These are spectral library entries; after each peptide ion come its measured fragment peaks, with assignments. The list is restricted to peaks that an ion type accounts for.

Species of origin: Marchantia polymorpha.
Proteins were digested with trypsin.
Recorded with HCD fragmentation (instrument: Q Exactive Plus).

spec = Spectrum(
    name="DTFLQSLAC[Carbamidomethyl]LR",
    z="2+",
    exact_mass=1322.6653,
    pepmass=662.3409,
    peak_list={101.071: (6, "Q immonium"), 120.080: (98, "F immonium"), 175.118: (15, "y1"), 189.086: (9, "a2"), 199.071: (11, "b2-H2O"), 201.123: (2, "int. SL"), 216.098: (2, "int. QS"), 217.081: (17, "b2"), 221.127: (2, "int. TF-CO"), 233.163: (16, "int. FL-CO"), 242.148: (7, "int. LQ"), 249.122: (4, "int. TF"), 261.158: (7, "int. FL"), 288.202: (7, "y2"), 311.169: (2, "int. LQS-H2O"), 329.179: (3, "int. LQS"), 336.153: (3, "a3"), 346.138: (68, "b3-H2O"), 364.148: (34, "b3"), 389.217: (3, "int. FLQ"), 415.220: (8, "y7-H2O^2"), 431.205: (2, "y3-NH3"), 448.231: (17, "y3"), 459.221: (3, "b4-H2O"), 477.230: (9, "b4"), 519.268: (37, "y4"), 632.351: (26, "y5"), 719.383: (88, "y6"), 829.432: (10, "y7-H2O"), 830.415: (17, "y7-NH3"), 847.441: (100, "y7"), 943.491: (3, "y8-NH3"), 960.524: (40, "y8"), 1107.594: (9, "y9")}
)
Conf.: almost certain, 99%

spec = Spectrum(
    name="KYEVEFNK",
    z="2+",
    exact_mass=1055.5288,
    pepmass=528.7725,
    peak_list={101.108: (5, "a1"), 102.055: (7, "E immonium"), 120.081: (33, "F immonium"), 129.102: (100, "y1-H2O"), 130.086: (15, "y1-NH3"), 136.076: (82, "Y immonium"), 147.113: (26, "y1"), 244.128: (5, "y2-NH3"), 261.155: (12, "y2"), 292.165: (4, "b2"), 408.225: (11, "y3"), 520.261: (13, "p-NH3^2"), 537.267: (6, "y4"), 636.332: (8, "y5"), 649.314: (5, "b5"), 747.366: (4, "y6-H2O"), 765.378: (19, "y6"), 911.409: (10, "y7-NH3"), 928.440: (27, "y7")}
)
Conf.: almost certain, 99%

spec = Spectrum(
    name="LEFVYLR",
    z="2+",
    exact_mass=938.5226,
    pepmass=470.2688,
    peak_list={102.055: (8, "E immonium"), 112.087: (1, "R-NH3 immonium"), 120.081: (21, "F immonium"), 136.075: (5, "Y immonium"), 158.092: (3, "y1-NH3"), 175.119: (18, "y1"), 215.139: (60, "a2"), 219.149: (10, "int. FV-CO"), 243.133: (38, "b2"), 247.143: (5, "int. FV"), 249.123: (2, "int. EF-CO"), 249.158: (2, "int. YL-CO"), 263.139: (1, "int. VY"), 271.176: (5, "y2-NH3"), 277.119: (2, "int. EF"), 277.154: (3, "int. YL"), 288.202: (10, "y2"), 390.203: (5, "b3"), 410.207: (4, "int. FVY"), 434.239: (7, "y3-NH3"), 451.265: (26, "y3"), 550.333: (24, "y4"), 680.378: (2, "y5-NH3"), 697.401: (100, "y5"), 808.436: (5, "y6-H2O"), 826.443: (28, "y6")}
)
Conf.: almost certain, 99%

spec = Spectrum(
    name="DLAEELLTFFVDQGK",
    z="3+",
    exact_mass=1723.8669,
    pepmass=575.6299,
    peak_list={101.071: (5, "Q immonium"), 120.081: (100, "F immonium"), 129.102: (7, "y1-H2O"), 173.091: (6, "int. AE-CO"), 201.085: (20, "int. AE"), 201.123: (88, "a2"), 204.133: (9, "y2"), 211.107: (6, "b2-H2O"), 215.139: (4, "int. LT"), 221.128: (12, "int. TF-CO"), 229.118: (29, "b2"), 243.132: (7, "int. EL"), 249.123: (5, "int. TF"), 259.090: (4, "int. EE"), 267.148: (6, "int. FF-CO"), 295.144: (6, "int. FF"), 300.153: (6, "b3"), 315.164: (14, "y3-NH3"), 330.128: (16, "int. AEE"), 332.191: (13, "y3"), 347.180: (4, "y6^2"), 372.175: (5, "int. EEL"), 447.220: (27, "y4"), 546.287: (34, "y5"), 558.242: (17, "b5"), 671.322: (11, "b6"), 693.352: (44, "y6"), 840.419: (28, "y7"), 923.459: (5, "y8-H2O"), 941.466: (17, "y8"), 1054.553: (5, "y9")}
)
Conf.: almost certain, 99%